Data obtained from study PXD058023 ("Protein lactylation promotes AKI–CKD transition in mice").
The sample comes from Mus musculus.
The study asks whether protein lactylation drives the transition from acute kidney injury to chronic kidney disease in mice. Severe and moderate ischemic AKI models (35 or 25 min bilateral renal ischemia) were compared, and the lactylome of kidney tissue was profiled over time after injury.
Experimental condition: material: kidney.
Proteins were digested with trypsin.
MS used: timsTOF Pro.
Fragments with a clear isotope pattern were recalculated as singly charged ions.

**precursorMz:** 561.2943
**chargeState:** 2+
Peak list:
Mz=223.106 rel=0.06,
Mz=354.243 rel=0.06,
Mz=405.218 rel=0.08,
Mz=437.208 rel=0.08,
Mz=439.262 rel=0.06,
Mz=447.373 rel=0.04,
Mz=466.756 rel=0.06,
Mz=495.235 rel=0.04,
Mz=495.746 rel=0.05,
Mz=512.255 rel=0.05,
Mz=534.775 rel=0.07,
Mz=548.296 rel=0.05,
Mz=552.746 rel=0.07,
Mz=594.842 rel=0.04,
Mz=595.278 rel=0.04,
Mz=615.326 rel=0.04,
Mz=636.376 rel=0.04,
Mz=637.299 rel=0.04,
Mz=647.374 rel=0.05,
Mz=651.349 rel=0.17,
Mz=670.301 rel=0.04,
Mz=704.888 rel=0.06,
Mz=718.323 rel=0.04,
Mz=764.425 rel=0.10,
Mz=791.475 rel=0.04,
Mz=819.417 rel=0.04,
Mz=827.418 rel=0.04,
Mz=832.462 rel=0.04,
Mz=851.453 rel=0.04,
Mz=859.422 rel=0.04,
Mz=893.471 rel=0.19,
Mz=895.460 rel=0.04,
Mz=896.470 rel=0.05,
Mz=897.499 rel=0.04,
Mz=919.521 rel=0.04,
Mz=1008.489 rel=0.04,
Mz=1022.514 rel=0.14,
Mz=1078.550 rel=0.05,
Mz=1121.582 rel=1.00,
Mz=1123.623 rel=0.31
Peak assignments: y3+ = 437.208 | y4+ = 651.349 | y5+ = 764.425 | y6+ = 893.471 | y7+ = 1022.514 | precursor+ = 1121.582
Putative peptide: VEELK[+86.0368]FDR
Estimated confidence: 90%
Modified residues: hydroxyisobutyrylation on K5
Elemental formula: C50H80N12O17
Monoisotopic mass: 1120.5764 Da
Mass error: -2.1 ppm
Intensity explained: 47%
Protein: Protein HTATIP2 (Htatip2, Q9Z2G9)
Position in protein: 154-161
Taxon: Mus musculus
Order not fixed by the main ion series: F6-R8